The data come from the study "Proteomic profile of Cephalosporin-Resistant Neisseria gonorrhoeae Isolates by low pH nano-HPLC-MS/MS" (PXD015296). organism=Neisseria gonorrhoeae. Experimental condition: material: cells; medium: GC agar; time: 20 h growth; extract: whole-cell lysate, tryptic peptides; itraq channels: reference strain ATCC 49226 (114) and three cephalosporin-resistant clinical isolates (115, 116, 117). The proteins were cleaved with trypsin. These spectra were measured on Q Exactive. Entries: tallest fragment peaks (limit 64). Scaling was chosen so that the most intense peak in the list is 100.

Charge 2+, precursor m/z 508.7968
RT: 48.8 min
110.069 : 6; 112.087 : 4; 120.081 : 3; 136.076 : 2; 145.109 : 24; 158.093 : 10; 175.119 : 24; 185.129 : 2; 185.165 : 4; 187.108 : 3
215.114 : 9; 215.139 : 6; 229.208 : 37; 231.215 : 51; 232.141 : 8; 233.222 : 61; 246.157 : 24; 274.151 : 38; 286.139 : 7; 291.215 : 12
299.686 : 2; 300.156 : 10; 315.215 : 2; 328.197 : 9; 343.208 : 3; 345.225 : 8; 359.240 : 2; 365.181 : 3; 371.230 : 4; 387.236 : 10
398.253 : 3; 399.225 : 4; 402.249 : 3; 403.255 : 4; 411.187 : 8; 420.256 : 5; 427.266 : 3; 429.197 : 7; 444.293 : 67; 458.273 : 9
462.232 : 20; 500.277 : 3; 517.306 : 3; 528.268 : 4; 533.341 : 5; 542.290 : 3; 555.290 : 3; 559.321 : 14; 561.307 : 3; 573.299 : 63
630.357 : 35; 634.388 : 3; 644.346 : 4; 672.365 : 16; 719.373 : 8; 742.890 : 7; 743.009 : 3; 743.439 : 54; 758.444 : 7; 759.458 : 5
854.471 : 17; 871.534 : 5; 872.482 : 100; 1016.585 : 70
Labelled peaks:
175.119: y1 +R
232.141: y2 +G
345.225: y3 +I
444.293: y4 +V
559.321: y5 +D
630.357: y6 +A
743.439: y7 +I
274.151: b1 +[iTRAQ4plex]-E
387.236: b2 +I
458.273: b3 +A
573.299: b4 +D
672.365: b5 +V
158.093: y1-NH3
215.114: y2-NH3
328.197: y3-NH3
427.266: y4-NH3
542.290: y5-NH3
555.290: b4-H2O
246.157: a1
359.240: a2
1016.585: precursor
185.129: int. IA
286.139: int. ADV
300.156: int. IAD
399.225: int. IADV
112.087: Imm-R-NH3
145.109: intact tag
Best candidate: [iTRAQ4plex]-EIADVIGR (confident)
Mods: an iTRAQ 4-plex tag on the N-terminus | Share of listed intensity explained: 55% | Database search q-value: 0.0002 | From protein: ParB (korB, D5K9J0)